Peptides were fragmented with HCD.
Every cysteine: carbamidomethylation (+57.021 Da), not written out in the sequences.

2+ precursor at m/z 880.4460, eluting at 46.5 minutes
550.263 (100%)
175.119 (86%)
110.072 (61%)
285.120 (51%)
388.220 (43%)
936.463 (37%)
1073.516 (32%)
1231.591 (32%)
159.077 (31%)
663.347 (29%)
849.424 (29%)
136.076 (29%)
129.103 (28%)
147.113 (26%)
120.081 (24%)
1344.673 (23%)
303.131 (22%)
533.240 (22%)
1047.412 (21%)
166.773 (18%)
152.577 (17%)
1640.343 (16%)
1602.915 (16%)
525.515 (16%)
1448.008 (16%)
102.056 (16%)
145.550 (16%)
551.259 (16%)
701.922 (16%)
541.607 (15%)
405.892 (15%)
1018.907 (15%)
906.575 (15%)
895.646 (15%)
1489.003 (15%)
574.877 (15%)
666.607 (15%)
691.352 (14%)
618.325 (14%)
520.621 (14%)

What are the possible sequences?
SASGLLGTHSWLPYDR
Probability: 99%

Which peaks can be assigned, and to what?
175.12: y1
550.26: y4
663.35: y5
849.42: y6
936.46: y7
1073.52: y8
1231.59: y10
1344.67: y11
159.08: b2
303.13: b4
533.24: y4-NH3
285.12: b4-H2O
110.07: immonium H
136.08: immonium Y